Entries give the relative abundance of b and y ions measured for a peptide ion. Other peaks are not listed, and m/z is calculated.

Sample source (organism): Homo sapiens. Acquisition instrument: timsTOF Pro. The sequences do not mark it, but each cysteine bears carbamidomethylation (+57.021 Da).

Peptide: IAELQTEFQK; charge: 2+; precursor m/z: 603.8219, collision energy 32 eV
275.1714/7700 y2
551.2824/2546 y4
652.3301/10000 y5
656.3614/7949 b6
1093.5524/3230 y9

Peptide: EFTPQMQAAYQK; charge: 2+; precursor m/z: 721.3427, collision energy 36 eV
275.1714/2163 y2
277.1183/2028 b2
378.1660/2896 b3
438.2347/2607 y3
475.2187/2266 b4
509.2718/2385 y4
580.3090/2231 y5
603.2773/1005 b5
708.3675/5332 y6
734.3178/732 b6
839.4080/6865 y7
862.3763/1959 b7
933.4135/1039 b8
967.4666/3049 y8
1004.4506/1193 b9
1064.5193/10000 y9
1165.5670/2146 y10
1167.5139/1244 b10

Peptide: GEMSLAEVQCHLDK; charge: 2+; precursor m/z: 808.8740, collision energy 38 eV
375.2238/5825 y3
512.2827/8350 y4
518.2279/10000 b5
672.3134/8867 y5
718.3076/2695 b7
800.3719/7563 y6
899.4404/4783 y7
1028.4829/8174 y8
1099.5200/4087 y9
1242.5242/2174 b11

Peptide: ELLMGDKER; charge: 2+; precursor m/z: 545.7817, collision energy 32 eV
243.1339/2761 b2
356.2180/3894 b3
432.2565/2708 y3
547.2834/2927 y4
604.3049/2321 y5
659.3069/2844 b6
735.3454/10000 y6
848.4294/2927 y7

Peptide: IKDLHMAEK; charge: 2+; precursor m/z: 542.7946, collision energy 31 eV
478.2330/6138 y4
615.2919/5444 y5
728.3760/4355 y6
843.4029/10000 y7
938.4764/5146 b8
971.4979/7227 y8

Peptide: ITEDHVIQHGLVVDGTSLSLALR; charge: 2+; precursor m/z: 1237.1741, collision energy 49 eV
695.3359/10000 b6
759.4723/7471 y7
917.5414/5605 y9
1032.5684/4724 y10
1230.7052/3955 y12
1537.8696/5605 y15

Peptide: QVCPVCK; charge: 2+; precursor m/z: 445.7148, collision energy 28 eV
307.1435/5190 y2
388.1649/6831 b3
406.2119/2622 y3
485.2177/3936 b4
503.2646/10000 y4
663.2953/5029 y5
744.3168/3826 b6
762.3637/5791 y6

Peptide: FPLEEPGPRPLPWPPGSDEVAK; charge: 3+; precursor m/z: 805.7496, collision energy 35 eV
281.1476/5854 y5++
616.2977/4507 b5
648.3199/10000 y6
665.8613/6528 b12++
802.3941/7305 y8
851.9492/5078 y16++
900.4756/4404 y17++

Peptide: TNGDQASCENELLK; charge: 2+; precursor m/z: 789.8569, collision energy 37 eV
388.1463/10000 b4
587.2420/9741 b6
745.4091/7759 y6
834.3047/5688 b8
905.4397/5088 y7
992.4717/6206 y8
1063.5088/6035 y9
1191.5674/776 y10
1306.5944/1982 y11
1363.6158/6812 y12

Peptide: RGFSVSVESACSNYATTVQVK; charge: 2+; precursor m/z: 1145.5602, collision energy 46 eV
473.3082/9790 y4
634.3307/8540 b6
1020.5109/8540 b10
1180.5415/10000 b11
1381.6165/2291 b13

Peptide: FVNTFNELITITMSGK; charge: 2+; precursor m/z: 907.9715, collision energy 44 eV
723.3461/2008 b6
737.3862/10000 y7
850.4703/2255 y8
965.4727/4917 b8
1078.5568/1639 b9
1292.6885/369 b11
1393.7362/1885 b12

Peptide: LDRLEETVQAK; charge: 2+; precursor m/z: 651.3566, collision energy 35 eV
218.1499/917 y2
346.2085/3042 y3
445.2769/3333 y4
498.3035/3625 b4
546.3246/4417 y5
627.3461/3625 b5
675.3672/2959 y6
756.3887/4541 b6
804.4098/4958 y7
857.4363/8042 b7
956.5048/10000 b8
1084.5634/4958 b9
1155.6005/3125 b10

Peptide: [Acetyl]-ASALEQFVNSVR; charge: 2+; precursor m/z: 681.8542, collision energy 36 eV
272.1241/6089 b3
361.2194/7393 y3
385.2082/2981 b4
475.2623/7144 y4
514.2507/2920 b5
574.3307/7891 y5
642.3093/3850 b6
721.3992/3914 y6
789.3777/5029 b7
849.4577/6582 y7
978.5003/10000 y8
1091.5844/3416 y9
1162.6215/3167 y10

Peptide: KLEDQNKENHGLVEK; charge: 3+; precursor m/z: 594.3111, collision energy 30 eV
242.1863/8218 b2
375.2238/6587 y3
545.3293/4419 y5
550.2725/8525 b9++
614.3144/4031 b5
618.8020/7905 b10++
647.3127/9688 b11++
648.3387/6514 y11++
703.8548/10000 b12++
705.8522/5659 y12++
770.3735/4883 y13++
796.4312/7905 y7
826.9155/4961 y14++
925.4738/6279 y8